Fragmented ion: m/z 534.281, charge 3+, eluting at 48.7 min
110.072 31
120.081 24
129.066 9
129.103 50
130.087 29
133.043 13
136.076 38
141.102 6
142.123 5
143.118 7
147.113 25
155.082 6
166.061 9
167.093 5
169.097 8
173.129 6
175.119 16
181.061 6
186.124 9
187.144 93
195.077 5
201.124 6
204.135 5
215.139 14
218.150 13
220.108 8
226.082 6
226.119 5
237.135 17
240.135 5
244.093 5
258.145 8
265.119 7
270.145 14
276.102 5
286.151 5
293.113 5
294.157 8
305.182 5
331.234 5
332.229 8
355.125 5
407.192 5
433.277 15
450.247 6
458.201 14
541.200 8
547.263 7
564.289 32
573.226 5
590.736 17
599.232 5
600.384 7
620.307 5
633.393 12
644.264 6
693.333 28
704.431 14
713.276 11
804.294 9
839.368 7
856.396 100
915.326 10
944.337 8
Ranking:
#1 NPEENEAIASITK[Carbamidomethyl]K | about even
Fragment matches: 129.103 is y1-H2O, 130.087 is y1-NH3, 147.113 is y1, 195.077 is b2-NH3, 332.229 is y2, 433.277 is y3, 633.393 is y5, 704.431 is y6, 713.276 is b6

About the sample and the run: Source species: Mus musculus. Sample conditions: strain: C57BL/6J; material: isolated lung alveolar type 2 cells; genotype: wild type (WT/CreERT). Cleaved with trypsin. Acquisition details: instrument Q Exactive HF, fragmentation HCD.